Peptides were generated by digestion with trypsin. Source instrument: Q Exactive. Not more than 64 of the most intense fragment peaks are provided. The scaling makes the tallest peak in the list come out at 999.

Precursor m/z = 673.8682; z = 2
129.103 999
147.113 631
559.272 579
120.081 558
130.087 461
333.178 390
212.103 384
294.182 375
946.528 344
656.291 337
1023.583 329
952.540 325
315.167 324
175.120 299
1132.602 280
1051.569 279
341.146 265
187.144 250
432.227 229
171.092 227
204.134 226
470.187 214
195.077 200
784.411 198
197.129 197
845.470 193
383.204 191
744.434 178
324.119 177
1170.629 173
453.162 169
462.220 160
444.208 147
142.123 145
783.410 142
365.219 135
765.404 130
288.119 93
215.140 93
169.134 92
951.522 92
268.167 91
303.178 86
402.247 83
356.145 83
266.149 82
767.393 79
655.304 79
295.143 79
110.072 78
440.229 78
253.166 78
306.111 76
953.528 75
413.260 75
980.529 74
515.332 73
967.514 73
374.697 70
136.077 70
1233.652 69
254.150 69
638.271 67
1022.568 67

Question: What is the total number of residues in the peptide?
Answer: 12 amino acid residues.

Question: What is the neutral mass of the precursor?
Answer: 1345.722 Da, the result of (m/z minus 1.00728) times 2.

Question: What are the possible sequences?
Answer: ITGETTTQLVQR
Estimated confidence: 0.99
Close rivals: -

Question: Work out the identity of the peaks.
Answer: y(1) (175.12), y(2) (303.18), y(3) (402.25), y(4) (515.33), y(6) (744.43), y(8) (946.53), y(10) (1132.60), y(11) (1233.65), b(2) (215.14), b(2)-H2O (197.13), b(3)-H2O (254.15), a(2) (187.14)